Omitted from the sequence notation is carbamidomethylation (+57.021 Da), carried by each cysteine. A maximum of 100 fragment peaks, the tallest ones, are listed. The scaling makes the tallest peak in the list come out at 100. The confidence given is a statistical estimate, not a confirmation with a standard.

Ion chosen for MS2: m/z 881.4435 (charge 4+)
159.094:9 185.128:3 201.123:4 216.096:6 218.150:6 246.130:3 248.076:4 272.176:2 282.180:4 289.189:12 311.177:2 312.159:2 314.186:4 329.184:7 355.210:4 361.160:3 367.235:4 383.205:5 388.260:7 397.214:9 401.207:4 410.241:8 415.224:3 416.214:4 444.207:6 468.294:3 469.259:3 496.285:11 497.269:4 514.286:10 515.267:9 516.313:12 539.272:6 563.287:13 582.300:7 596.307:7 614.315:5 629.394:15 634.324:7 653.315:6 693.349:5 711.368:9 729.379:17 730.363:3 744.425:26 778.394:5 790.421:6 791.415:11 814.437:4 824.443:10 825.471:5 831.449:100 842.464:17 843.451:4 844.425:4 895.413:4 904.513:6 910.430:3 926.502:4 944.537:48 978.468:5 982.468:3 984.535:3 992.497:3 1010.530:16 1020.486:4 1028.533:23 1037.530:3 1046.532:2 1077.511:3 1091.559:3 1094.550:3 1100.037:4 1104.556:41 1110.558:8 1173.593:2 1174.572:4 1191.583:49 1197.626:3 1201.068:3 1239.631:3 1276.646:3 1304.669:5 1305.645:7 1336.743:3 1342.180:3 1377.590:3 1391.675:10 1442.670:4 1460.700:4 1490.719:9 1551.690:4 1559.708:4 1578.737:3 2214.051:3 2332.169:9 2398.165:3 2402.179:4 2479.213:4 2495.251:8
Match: LAETVSQLWPALQELAHCGNLSCLSDLQVAAK
ID confidence: almost certain
Chemical formula: C153H248N42O49S2 | Precursor error: -5.6 ppm | Share of listed intensity explained: 70% | Bonds covered: 19 of 31 | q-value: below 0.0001 | Observed mass: 3521.745 Da | Order taken from the database: L1-A2, E3-T4, S6-Q7, A11-L12, Q13-N20, A31-K32
What each peak is: 159.094 is Imm-W, 185.128 is b2, 201.123 is y2-NH3, 216.096 is internal SQ, 218.150 is y2, 282.180 is internal PAL, 289.189 is y3, 329.184 is internal SQL, 388.260 is y4, 397.214 is b4-H2O, 401.207 is internal AETV, 410.241 is internal PALQ, 415.224 is b4, 416.214 is internal TVSQ, 444.207 is internal SDLQ, 496.285 is b5-H2O, 514.286 is b5, 515.267 is internal SQLW, 516.313 is y5, 596.307 is y11++, 629.394 is y6, 711.368 is b7-H2O, 729.379 is b7, 744.425 is y7, 814.437 is y8-NH3, 824.443 is b8-H2O, 831.449 is y8, 842.464 is b8, 926.502 is y9-H2O, 944.537 is y9, 1010.530 is b9-H2O, 1028.533 is b9, 1104.556 is y10, 1173.593 is y11-H2O, 1174.572 is y11-NH3, 1191.583 is y11, 1201.068 is b22-H2O++, 1239.631 is y23-NH3++, 1304.669 is y12, 1559.708 is b28-NH3++, 2214.051 is y20, 2332.169 is b21, 2398.165 is y22, 2402.179 is b22-NH3, 2495.251 is y23

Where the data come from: Proteolysis: trypsin.